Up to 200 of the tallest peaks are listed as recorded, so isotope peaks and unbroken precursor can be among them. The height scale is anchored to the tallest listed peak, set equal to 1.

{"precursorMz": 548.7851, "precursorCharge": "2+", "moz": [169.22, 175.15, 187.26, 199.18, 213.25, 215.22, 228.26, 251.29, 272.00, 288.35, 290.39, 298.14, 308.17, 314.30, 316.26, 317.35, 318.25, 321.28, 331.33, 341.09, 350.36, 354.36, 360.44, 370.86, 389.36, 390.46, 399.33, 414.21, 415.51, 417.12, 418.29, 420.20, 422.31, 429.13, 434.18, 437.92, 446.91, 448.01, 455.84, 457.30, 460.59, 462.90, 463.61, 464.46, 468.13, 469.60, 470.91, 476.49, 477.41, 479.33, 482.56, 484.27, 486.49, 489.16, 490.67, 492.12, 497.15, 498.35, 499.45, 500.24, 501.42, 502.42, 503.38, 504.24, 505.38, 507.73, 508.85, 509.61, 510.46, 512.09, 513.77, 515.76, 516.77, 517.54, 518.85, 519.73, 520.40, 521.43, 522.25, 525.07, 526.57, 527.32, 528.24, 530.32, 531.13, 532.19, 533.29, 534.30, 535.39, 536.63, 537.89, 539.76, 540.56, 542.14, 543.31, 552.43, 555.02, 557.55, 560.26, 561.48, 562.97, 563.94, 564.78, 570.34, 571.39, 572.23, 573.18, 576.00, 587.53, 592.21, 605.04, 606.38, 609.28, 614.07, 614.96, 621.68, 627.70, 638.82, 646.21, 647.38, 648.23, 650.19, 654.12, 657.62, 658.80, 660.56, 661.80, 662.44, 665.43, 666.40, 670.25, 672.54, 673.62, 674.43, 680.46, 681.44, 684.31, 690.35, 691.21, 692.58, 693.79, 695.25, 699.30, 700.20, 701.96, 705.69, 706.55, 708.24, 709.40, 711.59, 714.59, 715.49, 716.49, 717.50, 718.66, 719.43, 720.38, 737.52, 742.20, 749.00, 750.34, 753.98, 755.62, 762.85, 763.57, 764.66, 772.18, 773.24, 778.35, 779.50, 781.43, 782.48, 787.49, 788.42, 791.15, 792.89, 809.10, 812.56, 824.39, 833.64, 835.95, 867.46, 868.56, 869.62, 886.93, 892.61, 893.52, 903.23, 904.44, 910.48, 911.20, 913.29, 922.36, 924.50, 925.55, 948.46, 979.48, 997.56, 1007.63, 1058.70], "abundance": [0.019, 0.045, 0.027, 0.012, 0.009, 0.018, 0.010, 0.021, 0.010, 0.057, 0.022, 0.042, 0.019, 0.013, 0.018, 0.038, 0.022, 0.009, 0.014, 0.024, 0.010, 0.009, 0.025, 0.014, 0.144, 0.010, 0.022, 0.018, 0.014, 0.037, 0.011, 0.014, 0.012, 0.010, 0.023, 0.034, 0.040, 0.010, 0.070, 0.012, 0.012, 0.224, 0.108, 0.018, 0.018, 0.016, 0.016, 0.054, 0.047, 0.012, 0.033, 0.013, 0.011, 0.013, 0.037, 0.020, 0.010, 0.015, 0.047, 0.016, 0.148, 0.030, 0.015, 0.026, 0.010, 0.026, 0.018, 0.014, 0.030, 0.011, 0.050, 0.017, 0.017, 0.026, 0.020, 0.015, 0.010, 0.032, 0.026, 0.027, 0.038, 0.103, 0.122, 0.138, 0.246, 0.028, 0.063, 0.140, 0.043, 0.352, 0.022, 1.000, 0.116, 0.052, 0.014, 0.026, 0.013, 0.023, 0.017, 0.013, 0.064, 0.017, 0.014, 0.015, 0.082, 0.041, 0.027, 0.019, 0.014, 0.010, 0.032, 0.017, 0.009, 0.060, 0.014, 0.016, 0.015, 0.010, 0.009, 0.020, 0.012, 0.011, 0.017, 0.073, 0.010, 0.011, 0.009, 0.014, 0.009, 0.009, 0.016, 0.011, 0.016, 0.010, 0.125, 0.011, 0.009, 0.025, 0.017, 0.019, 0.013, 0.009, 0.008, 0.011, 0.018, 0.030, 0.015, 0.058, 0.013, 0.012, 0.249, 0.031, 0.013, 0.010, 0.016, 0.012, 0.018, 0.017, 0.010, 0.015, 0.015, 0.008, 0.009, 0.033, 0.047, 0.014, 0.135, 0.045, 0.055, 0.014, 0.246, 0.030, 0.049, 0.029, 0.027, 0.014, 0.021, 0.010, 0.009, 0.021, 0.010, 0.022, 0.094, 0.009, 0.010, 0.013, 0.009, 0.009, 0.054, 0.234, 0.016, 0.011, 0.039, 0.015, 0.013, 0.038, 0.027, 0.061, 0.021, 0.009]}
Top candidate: VSETQYTIR
Estimated confidence: very strong, 99%
Alternatives: none
Monoisotopic mass: 1095.5560 Da; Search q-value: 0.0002; Measured neutral mass: 1095.556 Da
Labelled peaks:
y1: 175.15
y3: 389.36
y4: 552.43
y5: 680.46
y6: 781.43
y7: 910.48
y8: 997.56
b2: 187.26
y4-H2O: 534.30
b3-H2O: 298.14
b4-H2O: 399.33
b5-H2O: 527.32
b5-NH3: 528.24
b6-H2O: 690.35
b8-H2O: 904.44
p-H2O^2: 539.76
y3 iso1: 390.46
y5 iso1: 681.44
y6 iso1: 782.48

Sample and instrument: The study covers Bathymodiolus thermophilus and Bathymodiolus azoricus. Recorded for this sample: material: gill tissue. The digestion used trypsin. MS2 resolution: low (0.5 m/z tolerance).